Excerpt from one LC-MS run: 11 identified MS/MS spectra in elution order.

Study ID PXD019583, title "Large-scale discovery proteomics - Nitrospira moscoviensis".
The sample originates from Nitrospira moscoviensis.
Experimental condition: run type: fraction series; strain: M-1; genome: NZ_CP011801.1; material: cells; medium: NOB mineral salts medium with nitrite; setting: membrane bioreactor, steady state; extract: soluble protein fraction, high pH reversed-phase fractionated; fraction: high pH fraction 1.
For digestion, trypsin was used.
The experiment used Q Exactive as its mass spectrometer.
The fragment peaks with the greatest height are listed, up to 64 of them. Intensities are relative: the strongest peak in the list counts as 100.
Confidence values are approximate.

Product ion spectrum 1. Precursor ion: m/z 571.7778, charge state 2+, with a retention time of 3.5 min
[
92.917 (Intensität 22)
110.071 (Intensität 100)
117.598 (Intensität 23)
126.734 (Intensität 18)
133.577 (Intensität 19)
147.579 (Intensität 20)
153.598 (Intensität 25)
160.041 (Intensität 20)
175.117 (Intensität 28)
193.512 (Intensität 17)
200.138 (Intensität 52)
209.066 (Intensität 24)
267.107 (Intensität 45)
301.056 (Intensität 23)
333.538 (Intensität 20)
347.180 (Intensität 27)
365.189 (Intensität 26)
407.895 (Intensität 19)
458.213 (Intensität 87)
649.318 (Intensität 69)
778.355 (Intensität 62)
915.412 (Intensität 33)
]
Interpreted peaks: 175.117: y1 +R, 649.318: y7, 778.355: y8 +E, 915.412: y9 +H, 458.213: y9++, 365.189: b3 +NIH, 347.180: b3-H2O, 200.138: a2, 267.107: internal HE, 110.071: imm(H)
Putative peptide: NIHETGTAGSR
P(correct): 90%
Mass error: -5.7 ppm
Measured neutral mass: 1141.541 Da
Residues the ladder does not order: N1-I2, T5-S10

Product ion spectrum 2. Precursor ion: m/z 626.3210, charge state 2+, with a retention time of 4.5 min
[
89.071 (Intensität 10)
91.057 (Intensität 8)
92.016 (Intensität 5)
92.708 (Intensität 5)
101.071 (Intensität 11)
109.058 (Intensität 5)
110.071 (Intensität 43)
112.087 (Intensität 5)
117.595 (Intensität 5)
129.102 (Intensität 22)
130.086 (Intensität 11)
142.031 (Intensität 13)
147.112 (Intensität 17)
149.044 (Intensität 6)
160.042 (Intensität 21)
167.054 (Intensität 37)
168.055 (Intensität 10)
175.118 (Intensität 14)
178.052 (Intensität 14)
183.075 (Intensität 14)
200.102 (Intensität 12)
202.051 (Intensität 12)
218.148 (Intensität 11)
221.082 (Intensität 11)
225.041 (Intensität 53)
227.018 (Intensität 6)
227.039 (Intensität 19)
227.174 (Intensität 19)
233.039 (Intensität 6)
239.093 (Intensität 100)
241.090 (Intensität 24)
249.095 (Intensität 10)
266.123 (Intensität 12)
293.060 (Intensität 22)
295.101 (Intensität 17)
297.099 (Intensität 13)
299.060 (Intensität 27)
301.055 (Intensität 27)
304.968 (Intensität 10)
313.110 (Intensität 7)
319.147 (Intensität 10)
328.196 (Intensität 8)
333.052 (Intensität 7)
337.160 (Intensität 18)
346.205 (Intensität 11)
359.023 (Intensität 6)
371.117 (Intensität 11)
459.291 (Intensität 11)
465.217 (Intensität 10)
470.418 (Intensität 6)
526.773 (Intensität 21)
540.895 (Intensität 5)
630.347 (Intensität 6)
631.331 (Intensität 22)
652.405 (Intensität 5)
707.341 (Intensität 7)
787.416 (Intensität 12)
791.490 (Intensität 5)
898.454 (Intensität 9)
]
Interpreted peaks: 147.112: y1 +K, 218.148: y2 +A, 346.205: y3 +Q, 459.291: y4 +L, 787.416: y7 +AQE, 526.773: y9++ +HQ, 200.102: b2 +AQ, 337.160: b3 +H, 465.217: b4 +Q, 129.102: y1-H2O, 130.086: y1-NH3, 328.196: y3-H2O, 898.454: y8-NH3, 183.075: b2-NH3, 319.147: b3-H2O, 101.071: imm(Q), 110.071: imm(H)
Putative peptide: AQHQAQELQAK
P(correct): 99%
Mass error: -7.4 ppm
Measured neutral mass: 1250.627 Da
Residues the ladder does not order: A1-Q2, A5-E7

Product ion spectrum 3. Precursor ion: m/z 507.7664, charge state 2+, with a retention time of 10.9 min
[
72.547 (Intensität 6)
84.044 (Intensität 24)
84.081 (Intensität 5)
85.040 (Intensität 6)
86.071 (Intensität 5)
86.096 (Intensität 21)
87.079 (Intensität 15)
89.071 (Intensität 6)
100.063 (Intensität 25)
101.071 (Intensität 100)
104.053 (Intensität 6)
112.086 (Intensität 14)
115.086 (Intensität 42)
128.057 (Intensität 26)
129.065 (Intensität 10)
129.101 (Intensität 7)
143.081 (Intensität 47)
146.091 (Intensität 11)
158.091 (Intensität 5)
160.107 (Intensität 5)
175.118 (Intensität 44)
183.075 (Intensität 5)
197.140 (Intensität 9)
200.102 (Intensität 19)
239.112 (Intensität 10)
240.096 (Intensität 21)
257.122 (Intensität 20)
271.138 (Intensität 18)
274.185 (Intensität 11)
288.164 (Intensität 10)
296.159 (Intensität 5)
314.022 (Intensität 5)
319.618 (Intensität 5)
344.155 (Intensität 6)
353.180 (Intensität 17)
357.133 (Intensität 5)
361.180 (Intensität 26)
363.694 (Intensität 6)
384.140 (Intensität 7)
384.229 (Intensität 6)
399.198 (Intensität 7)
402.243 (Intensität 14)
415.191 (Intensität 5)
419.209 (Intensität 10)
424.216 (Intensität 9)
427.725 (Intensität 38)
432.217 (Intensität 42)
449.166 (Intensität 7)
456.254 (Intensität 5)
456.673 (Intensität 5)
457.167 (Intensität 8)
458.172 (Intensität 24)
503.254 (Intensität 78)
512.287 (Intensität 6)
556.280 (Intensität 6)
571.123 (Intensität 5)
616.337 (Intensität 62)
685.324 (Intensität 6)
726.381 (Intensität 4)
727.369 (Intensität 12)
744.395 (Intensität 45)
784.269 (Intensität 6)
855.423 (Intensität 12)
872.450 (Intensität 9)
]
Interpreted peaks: 175.118: y1 +R, 361.180: y3 +GE, 432.217: y4 +A, 503.254: y5 +A, 616.337: y6 +L, 744.395: y7 +Q, 872.450: y8 +Q, 143.081: b2 +AA, 271.138: b3 +Q, 399.198: b4 +Q, 158.091: y1-NH3, 344.155: y3-NH3, 415.191: y4-NH3, 726.381: y7-H2O, 727.369: y7-NH3, 363.694: y7-H2O++, 855.423: y8-NH3, 427.725: y8-H2O++, 115.086: a2, 129.065: internal AG, 200.102: internal AQ, 257.122: internal QQ, 84.044: imm(E-H2O), 86.096: imm(L/I), 101.071: imm(Q), 112.086: imm(R-NH3)
Putative peptide: AAQQLAAGER
P(correct): 99%
Mass error: -7.1 ppm
Measured neutral mass: 1013.518 Da
Residues the ladder does not order: G8-E9

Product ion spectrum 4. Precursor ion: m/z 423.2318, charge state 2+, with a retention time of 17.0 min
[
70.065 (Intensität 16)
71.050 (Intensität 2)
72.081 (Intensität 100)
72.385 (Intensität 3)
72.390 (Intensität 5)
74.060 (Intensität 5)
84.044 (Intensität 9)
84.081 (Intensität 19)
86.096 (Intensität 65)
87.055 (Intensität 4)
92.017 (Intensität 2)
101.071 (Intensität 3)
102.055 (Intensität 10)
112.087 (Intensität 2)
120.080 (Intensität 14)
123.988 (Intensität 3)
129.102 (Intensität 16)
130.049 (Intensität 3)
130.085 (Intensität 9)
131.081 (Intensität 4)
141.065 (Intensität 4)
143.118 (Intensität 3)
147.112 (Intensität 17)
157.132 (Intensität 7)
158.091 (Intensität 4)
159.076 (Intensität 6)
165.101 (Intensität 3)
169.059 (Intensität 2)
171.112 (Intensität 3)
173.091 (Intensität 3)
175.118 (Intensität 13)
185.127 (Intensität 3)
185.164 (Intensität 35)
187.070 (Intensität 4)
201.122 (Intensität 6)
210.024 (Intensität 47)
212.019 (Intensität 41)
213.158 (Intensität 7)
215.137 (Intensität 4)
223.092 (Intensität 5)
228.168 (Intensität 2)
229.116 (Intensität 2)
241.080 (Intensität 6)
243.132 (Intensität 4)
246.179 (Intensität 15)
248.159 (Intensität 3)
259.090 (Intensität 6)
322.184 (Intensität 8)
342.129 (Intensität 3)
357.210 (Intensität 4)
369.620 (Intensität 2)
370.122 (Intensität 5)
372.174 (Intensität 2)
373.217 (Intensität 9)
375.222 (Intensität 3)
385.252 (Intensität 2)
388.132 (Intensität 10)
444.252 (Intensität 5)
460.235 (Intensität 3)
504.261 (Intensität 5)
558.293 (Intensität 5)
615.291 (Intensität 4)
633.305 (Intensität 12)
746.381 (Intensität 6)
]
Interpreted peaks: 147.112: y1 +K, 246.179: y2 +V, 375.222: y3 +E, 504.261: y4 +E, 633.305: y5 +E, 746.381: y6 +L, 213.158: b2 +VL, 129.102: y1-H2O, 130.085: y1-NH3, 228.168: y2-H2O, 357.210: y3-H2O, 615.291: y5-H2O, 185.164: a2, 201.122: internal EV-CO, 215.137: internal LE-CO, 229.116: internal EV, 241.080: internal EE-H2O, 243.132: internal LE, 259.090: internal EE, 370.122: internal EEE-H2O, 372.174: internal LEE, 388.132: internal EEE, 72.081: imm(V), 84.044: imm(E-H2O), 84.081: imm(K-NH3), 86.096: imm(L/I), 102.055: imm(E)
Putative peptide: VLEEEVK
P(correct): 99%
Mass error: -6.1 ppm
Measured neutral mass: 844.449 Da
Residues the ladder does not order: none

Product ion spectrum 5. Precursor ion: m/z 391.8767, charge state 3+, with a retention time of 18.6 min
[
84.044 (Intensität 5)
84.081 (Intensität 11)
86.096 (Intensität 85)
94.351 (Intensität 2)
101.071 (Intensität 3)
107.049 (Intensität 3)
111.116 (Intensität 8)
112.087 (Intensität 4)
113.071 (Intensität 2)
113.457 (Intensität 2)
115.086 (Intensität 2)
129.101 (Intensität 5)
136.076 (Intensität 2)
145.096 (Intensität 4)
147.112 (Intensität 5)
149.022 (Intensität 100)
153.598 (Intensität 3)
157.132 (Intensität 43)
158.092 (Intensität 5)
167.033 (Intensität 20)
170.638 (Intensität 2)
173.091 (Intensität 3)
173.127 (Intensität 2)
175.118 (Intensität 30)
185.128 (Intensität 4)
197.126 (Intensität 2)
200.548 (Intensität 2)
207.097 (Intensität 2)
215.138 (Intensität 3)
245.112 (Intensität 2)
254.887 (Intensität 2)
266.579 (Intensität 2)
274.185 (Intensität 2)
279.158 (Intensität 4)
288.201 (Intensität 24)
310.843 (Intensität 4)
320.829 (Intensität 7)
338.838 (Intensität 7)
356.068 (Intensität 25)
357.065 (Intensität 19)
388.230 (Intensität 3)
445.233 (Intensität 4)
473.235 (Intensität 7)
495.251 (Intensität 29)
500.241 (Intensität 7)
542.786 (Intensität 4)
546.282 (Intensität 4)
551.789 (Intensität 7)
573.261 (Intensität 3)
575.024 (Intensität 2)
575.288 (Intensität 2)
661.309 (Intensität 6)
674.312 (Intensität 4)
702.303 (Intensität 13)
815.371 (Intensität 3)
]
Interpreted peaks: 175.118: y1 +R, 288.201: y2 +I, 546.282: y4 +EE, 661.309: y5 +D, 495.251: y8++ +TAR, 551.789: y9++ +L, 185.128: b2 +AL, 158.092: y1-NH3, 542.786: y9-H2O++, 157.132: a2, 145.096: internal TA-CO, 173.091: internal TA, 197.126: internal LT-H2O, 215.138: internal LT, 84.044: imm(E-H2O), 86.096: imm(L/I), 112.087: imm(R-NH3)
Putative peptide: ALTARDEEIR
P(correct): 99%
Mass error: -5.7 ppm
Measured neutral mass: 1172.608 Da
Residues the ladder does not order: T3-R5

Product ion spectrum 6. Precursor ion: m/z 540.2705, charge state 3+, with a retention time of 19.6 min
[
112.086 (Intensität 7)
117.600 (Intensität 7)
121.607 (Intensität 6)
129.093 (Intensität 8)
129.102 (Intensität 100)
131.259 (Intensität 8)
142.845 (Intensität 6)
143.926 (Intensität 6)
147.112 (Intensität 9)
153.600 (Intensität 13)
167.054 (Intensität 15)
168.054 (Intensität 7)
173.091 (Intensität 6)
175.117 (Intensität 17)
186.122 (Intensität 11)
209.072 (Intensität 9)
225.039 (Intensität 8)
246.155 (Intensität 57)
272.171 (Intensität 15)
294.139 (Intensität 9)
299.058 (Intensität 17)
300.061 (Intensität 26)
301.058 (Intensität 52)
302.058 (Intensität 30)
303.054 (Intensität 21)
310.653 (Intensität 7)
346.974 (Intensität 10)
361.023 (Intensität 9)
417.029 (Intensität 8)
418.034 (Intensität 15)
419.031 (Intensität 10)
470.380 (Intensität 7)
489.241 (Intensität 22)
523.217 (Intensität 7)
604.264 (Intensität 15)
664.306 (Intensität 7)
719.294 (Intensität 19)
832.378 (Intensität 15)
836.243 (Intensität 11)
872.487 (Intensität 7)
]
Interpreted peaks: 175.117: y1 +R, 246.155: y2 +A, 489.241: y5 +GAD, 604.264: y6 +D, 719.294: y7 +D, 832.378: y8 +L, 112.086: imm(R-NH3)
Putative peptide: TGKGDSLKLDDGADAR
P(correct): 90%
Mass error: -3.8 ppm
Measured neutral mass: 1617.790 Da
Residues the ladder does not order: T1-K8, G12-D14

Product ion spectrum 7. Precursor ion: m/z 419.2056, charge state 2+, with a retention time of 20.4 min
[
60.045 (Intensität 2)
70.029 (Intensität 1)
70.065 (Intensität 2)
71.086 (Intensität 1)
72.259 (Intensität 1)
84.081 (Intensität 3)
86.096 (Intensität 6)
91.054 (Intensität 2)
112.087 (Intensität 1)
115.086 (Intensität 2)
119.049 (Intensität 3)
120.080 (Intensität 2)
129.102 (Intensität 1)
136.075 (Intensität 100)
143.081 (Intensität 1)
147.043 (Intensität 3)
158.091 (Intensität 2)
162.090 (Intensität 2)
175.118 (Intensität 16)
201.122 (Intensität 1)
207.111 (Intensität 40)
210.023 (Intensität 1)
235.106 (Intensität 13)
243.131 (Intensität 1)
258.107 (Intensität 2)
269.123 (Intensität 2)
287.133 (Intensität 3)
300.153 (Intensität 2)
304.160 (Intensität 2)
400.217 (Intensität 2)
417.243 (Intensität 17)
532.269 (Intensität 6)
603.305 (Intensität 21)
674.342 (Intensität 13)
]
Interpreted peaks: 175.118: y1 +R, 304.160: y2 +E, 417.243: y3 +L, 532.269: y4 +D, 603.305: y5 +A, 674.342: y6 +A, 235.106: b2 +YA, 158.091: y1-NH3, 287.133: y2-NH3, 400.217: y3-NH3, 207.111: a2, 115.086: internal AA-CO, 143.081: internal AA, 243.131: internal LE, 258.107: internal AAD, 300.153: internal ADL, 86.096: imm(L/I), 112.087: imm(R-NH3), 136.075: imm(Y)
Putative peptide: YAADLER
P(correct): 99%
Mass error: -7.4 ppm
Measured neutral mass: 836.397 Da
Residues the ladder does not order: none

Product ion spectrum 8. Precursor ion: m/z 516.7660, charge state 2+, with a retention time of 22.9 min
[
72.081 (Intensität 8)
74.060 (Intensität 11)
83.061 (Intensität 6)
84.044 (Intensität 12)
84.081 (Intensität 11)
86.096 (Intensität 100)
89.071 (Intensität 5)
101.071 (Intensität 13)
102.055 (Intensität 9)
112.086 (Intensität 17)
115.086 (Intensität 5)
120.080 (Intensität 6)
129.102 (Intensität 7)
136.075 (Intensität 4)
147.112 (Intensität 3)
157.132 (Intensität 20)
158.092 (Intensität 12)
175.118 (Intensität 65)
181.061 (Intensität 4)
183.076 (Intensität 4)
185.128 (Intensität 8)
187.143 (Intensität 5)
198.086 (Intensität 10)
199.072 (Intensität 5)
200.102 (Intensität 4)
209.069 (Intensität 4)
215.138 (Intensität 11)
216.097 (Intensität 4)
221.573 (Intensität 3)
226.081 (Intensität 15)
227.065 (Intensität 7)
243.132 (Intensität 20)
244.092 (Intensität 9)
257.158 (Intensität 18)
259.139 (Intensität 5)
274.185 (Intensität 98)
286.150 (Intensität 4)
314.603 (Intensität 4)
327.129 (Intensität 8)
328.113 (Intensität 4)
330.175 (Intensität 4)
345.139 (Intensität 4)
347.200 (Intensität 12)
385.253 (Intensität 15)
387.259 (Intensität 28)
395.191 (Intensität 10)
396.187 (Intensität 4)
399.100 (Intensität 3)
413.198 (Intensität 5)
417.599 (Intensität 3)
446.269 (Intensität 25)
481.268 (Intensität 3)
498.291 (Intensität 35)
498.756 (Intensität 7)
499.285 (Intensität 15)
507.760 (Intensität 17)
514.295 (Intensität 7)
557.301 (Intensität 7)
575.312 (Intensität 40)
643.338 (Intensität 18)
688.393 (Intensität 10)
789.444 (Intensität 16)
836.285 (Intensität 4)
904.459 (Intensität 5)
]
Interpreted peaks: 175.118: y1 +R, 347.200: y3 +AT, 446.269: y4 +V, 575.312: y5 +E, 688.393: y6 +I, 789.444: y7 +T, 904.459: y8 +D, 244.092: b2 +QD, 345.139: b3 +T, 158.092: y1-NH3, 259.139: y2-NH3, 330.175: y3-NH3, 557.301: y5-H2O, 226.081: b2-H2O, 227.065: b2-NH3, 327.129: b3-H2O, 328.113: b3-NH3, 101.071: a1, 216.097: a2, 507.760: parent-H2O++, 187.143: internal TI-CO, 215.138: internal TI, 243.132: internal IE, 72.081: imm(V), 74.060: imm(T), 84.044: imm(E-H2O), 86.096: imm(L/I), 102.055: imm(E), 112.086: imm(R-NH3)
Putative peptide: QDTIEVATR
P(correct): 99%
Mass error: -7.1 ppm
Measured neutral mass: 1031.517 Da
Residues the ladder does not order: A7-T8

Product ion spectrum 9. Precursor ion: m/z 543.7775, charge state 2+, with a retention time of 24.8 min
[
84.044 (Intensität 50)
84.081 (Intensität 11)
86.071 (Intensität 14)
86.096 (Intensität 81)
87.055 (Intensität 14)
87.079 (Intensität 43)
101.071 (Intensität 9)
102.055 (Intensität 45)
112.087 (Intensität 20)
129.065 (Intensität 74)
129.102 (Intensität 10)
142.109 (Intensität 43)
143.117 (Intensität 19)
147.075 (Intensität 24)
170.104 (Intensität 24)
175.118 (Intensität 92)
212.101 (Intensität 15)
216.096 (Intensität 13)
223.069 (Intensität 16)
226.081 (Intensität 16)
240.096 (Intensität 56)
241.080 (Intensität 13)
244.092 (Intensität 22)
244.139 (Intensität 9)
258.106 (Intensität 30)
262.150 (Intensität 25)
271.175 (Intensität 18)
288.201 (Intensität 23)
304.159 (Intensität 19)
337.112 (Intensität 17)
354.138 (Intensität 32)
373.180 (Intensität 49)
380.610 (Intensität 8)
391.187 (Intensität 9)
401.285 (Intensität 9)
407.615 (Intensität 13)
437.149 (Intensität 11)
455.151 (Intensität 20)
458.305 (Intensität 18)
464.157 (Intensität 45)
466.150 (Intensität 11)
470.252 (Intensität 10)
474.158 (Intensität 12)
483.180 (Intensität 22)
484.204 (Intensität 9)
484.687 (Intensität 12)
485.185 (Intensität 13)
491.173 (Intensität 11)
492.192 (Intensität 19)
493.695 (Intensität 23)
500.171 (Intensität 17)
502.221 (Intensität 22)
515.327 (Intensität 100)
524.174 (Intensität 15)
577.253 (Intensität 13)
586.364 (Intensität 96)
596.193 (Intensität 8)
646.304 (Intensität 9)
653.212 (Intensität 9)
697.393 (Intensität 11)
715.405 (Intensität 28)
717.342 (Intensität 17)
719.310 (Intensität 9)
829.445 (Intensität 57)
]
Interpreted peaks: 175.118: y1 +R, 288.201: y2 +L, 401.285: y3 +I, 458.305: y4 +G, 515.327: y5 +G, 586.364: y6 +A, 715.405: y7 +E, 829.445: y8 +N, 258.106: b2 +EQ, 271.175: y2-NH3, 697.393: y7-H2O, 470.252: y9-H2O++, 240.096: b2-H2O, 241.080: b2-NH3, 354.138: b3-H2O, 483.180: b4-H2O, 102.055: a1, 129.065: internal AG, 216.096: internal NE-CO, 226.081: internal NE-H2O, 244.092: internal NE, 84.044: imm(E-H2O), 86.096: imm(L/I), 87.055: imm(N), 101.071: imm(Q), 112.087: imm(R-NH3)
Putative peptide: EQNEAGGILR
P(correct): 99%
Mass error: -5.6 ppm
Measured neutral mass: 1085.540 Da
Residues the ladder does not order: E1-Q2

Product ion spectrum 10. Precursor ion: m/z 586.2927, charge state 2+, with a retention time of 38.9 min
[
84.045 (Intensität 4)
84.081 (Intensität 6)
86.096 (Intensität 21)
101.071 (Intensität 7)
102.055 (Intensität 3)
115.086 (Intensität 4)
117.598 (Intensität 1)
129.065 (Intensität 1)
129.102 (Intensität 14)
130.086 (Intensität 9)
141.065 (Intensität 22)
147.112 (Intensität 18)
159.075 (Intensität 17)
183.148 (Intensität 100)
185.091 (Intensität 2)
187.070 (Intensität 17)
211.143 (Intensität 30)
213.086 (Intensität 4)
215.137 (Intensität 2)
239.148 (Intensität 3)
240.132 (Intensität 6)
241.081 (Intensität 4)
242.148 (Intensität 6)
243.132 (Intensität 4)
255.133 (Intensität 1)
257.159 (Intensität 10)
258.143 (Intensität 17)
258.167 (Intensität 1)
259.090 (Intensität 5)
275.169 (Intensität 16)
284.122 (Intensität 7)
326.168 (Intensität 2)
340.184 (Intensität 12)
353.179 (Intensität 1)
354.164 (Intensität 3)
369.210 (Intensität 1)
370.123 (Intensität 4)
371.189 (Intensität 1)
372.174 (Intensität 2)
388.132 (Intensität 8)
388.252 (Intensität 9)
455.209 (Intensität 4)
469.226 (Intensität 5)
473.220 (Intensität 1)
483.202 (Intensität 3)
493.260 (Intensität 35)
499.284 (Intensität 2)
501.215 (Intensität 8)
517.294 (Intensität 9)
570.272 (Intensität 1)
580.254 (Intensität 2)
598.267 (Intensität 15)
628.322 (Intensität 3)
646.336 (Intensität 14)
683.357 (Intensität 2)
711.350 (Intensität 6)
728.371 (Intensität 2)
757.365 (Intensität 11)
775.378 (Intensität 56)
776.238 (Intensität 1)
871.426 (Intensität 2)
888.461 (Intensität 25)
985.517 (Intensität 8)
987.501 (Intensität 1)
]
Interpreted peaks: 147.112: y1 +K, 275.169: y2 +Q, 388.252: y3 +I, 517.294: y4 +E, 646.336: y5 +E, 775.378: y6 +E, 888.461: y7 +I, 985.517: y8 +P, 493.260: y8++, 187.070: b2 +AD, 284.122: b3 +P, 129.102: y1-H2O, 130.086: y1-NH3, 257.159: y2-H2O, 258.143: y2-NH3, 499.284: y4-H2O, 628.322: y5-H2O, 757.365: y6-H2O, 871.426: y7-NH3, 159.075: a2, 183.148: internal PI-CO, 185.091: internal DP-CO, 211.143: internal PI, 213.086: internal DP, 215.137: internal IE-CO, 241.081: internal EE-H2O, 242.148: internal IQ, 243.132: internal IE, 259.090: internal EE, 326.168: internal DPI, 340.184: internal PIE, 353.179: internal EIQ-H2O, 354.164: internal IEE-H2O, 370.123: internal EEE-H2O, 371.189: internal EIQ, 372.174: internal IEE, 388.132: internal EEE, 455.209: internal DPIE, 469.226: internal PIEE, 501.215: internal IEEE, 598.267: internal PIEEE, 711.350: internal PIEEEI, 84.045: imm(E-H2O), 84.081: imm(K-NH3), 86.096: imm(L/I), 101.071: imm(Q), 102.055: imm(E)
Putative peptide: ADPIEEEIQK
P(correct): 99%
Mass error: -5.1 ppm
Measured neutral mass: 1170.571 Da
Residues the ladder does not order: A1-D2

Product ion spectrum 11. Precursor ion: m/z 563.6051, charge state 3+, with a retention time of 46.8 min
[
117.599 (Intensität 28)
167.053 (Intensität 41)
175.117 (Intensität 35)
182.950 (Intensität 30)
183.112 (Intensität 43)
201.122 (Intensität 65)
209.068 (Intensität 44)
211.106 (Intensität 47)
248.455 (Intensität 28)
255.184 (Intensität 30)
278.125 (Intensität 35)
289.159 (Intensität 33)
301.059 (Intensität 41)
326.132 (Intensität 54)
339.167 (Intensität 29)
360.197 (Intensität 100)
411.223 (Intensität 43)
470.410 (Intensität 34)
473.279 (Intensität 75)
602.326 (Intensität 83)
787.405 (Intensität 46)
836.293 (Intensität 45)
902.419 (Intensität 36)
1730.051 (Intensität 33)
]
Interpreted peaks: 175.117: y1 +R, 289.159: y2 +N, 360.197: y3 +A, 473.279: y4 +L, 602.326: y5 +E, 787.405: y7 +GQ, 902.419: b8, 211.106: b2-H2O, 326.132: b3-H2O, 201.122: a2
Putative peptide: EVDITTQDGQELANR
P(correct): 90%
Mass error: -4.6 ppm
Measured neutral mass: 1687.793 Da
Residues the ladder does not order: E1-D8, G9-Q10